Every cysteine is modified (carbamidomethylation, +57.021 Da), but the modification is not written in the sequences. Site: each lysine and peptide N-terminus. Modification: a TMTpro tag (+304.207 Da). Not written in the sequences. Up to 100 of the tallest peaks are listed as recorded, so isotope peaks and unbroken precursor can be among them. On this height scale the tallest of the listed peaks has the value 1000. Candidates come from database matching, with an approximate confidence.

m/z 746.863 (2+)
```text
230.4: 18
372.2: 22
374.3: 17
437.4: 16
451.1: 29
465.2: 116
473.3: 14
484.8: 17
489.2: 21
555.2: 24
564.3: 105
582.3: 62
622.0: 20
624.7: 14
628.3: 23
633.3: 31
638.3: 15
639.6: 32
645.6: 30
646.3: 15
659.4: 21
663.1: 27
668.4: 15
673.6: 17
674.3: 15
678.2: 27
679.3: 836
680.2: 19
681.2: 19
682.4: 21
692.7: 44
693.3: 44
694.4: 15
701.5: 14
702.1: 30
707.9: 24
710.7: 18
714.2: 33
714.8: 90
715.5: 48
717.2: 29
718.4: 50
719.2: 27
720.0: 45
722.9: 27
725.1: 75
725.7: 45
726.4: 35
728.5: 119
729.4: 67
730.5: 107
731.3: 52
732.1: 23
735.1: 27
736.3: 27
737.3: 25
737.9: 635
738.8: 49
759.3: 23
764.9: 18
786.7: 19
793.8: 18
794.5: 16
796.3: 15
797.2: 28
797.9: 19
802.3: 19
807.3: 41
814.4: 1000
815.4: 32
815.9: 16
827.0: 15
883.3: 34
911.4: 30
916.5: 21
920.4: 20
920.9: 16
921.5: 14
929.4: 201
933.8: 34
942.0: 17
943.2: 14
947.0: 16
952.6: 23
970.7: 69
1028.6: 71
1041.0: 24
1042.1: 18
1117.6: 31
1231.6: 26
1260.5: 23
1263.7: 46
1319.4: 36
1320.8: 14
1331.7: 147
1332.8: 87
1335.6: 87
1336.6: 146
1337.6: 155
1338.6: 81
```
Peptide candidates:
#1 CVDGAYFNSR, very strong
Explained intensity: 52%; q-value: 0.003
Fragment annotation: [(814.4, "y7+"), (679.3, "b3+"), (737.9, "precursor-H2O++"), (929.4, "y8+"), (465.2, "b1+"), (564.3, "b2+"), (1028.6, "y9+"), (718.4, "b4-H2O+"), (807.3, "b5+"), (815.4, "y7+ M+1"), (1117.6, "b7+"), (911.4, "y8-H2O+"), (736.3, "b4+"), (719.2, "b4-H2O+ M+1"), (1231.6, "b8+"), (680.2, "b3+ M+1")]

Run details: The biological material was derived from Mus musculus. Sample details: material: dermis. The digest was prepared with trypsin. MS/MS on Orbitrap Fusion Lumos, fragmentation by CID. Fragments were measured at unit resolution, so match them within 0.5 m/z.